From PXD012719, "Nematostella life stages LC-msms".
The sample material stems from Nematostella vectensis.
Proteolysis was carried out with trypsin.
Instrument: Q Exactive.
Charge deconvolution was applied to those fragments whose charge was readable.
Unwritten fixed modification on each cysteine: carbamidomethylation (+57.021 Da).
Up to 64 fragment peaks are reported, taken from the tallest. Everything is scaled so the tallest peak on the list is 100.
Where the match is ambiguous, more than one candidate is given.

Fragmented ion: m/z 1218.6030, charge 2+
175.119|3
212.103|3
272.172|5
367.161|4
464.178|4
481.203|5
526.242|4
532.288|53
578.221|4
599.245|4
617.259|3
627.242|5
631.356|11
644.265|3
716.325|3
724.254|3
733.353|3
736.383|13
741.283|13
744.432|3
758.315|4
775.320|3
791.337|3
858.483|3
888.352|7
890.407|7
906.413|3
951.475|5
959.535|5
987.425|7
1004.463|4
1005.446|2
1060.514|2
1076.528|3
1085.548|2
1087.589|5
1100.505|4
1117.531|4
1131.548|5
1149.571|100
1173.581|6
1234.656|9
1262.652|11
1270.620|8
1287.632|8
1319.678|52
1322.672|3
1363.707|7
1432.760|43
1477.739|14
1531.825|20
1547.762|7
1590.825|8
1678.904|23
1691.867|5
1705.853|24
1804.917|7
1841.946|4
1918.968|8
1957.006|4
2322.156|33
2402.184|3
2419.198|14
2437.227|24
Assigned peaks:
- y1, 175.12
- b2, 212.10
- PGPD internal, 367.16
- b5-17, 464.18
- b5, 481.20
- y4, 526.24
- b6-17, 578.22
- PGPDNY internal, 644.27
- y6, 736.38
- b7-17, 741.28
- b7, 758.32
- b8-17, 888.35
- y9, 951.48
- b9-17, 987.43
- b10-17, 1100.51
- b10, 1117.53
- y11-18, 1131.55
- y11, 1149.57
- y12, 1262.65
- b12-17, 1270.62
- b12, 1287.63
- y13, 1319.68
- y14, 1432.76
- y15, 1531.83
- y16, 1678.90
- y17, 1841.95
- y22, 2322.16
Peptide candidates: {"NPGPDNYFVLGLPTGGTPLGMYR": 0.99}
Mods: none | Elemental formula: C111H166N28O32S | Precursor mass error: -1.2 ppm | Bond coverage: 14 of 22 | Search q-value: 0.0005 | Protein match: Glucosamine-6-phosphate isomerase (NEMVEDRAFT_v1g180131, A7RND1) | Protein's organism: Nematostella vectensis | Measured neutral mass: 2435.191 Da | Residues whose order the peaks leave open: G3-D5, P13-T14, G15-T17, P18-L19, G20-Y22